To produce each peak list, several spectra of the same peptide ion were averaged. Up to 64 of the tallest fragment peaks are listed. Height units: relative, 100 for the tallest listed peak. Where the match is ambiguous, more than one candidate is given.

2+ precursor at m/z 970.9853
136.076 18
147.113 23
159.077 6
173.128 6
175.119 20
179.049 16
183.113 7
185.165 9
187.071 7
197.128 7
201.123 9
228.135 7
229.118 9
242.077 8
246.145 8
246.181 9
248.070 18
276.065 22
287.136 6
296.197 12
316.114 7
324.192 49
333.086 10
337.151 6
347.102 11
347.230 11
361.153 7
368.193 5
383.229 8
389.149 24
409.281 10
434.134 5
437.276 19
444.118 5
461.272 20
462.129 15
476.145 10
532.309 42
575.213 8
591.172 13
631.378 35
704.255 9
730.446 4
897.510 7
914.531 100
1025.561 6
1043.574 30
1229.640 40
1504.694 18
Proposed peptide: Q[-17.0265]IVLN[+0.9840]C[+57.0215]GEEPSVVANTVK (prob. 99%)
Theoretical neutral mass: 1939.9561 Da
Share of listed intensity explained: 81%
Backbone bonds with an ion: 12 of 17
Taxon: Escherichia coli
Stretches of unproven order: Q1-V3, N5-C6, G7-E8, P10-S11
Ion assignments:
136.076 18 none
147.113 23 y1
159.077 6 internal GE-CO
173.128 6 internal TV-CO
175.119 20 none
179.049 16 none
183.113 7 internal TV-H2O
185.165 9 none
187.071 7 internal GE
197.128 7 a2
201.123 9 internal TV
228.135 7 none
229.118 9 internal LN[+0.9840]
242.077 8 none
246.145 8 none
246.181 9 y2
248.070 18 internal N[+0.9840]C[+57.0215]-CO
276.065 22 internal N[+0.9840]C[+57.0215]
287.136 6 internal ANT
296.197 12 a3
316.114 7 internal GEE
324.192 49 b3
333.086 10 internal N[+0.9840]C[+57.0215]G
337.151 6 none
347.102 11 internal C[+57.0215]GE
347.230 11 y3
361.153 7 none
368.193 5 none
383.229 8 internal PSVV
389.149 24 internal LN[+0.9840]C[+57.0215]
409.281 10 a4
434.134 5 none
437.276 19 b4
444.118 5 none
461.272 20 y4
462.129 15 internal N[+0.9840]C[+57.0215]GE
476.145 10 internal C[+57.0215]GEE
532.309 42 y5
575.213 8 none
591.172 13 none
631.378 35 y6
704.255 9 none
730.446 4 y7
897.510 7 y9-NH3
914.531 100 y9
1025.561 6 y10-H2O
1043.574 30 y10
1229.640 40 y12
1504.694 18 y14

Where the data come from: The sample analysed here came from Escherichia coli. The fragments were produced by HCD.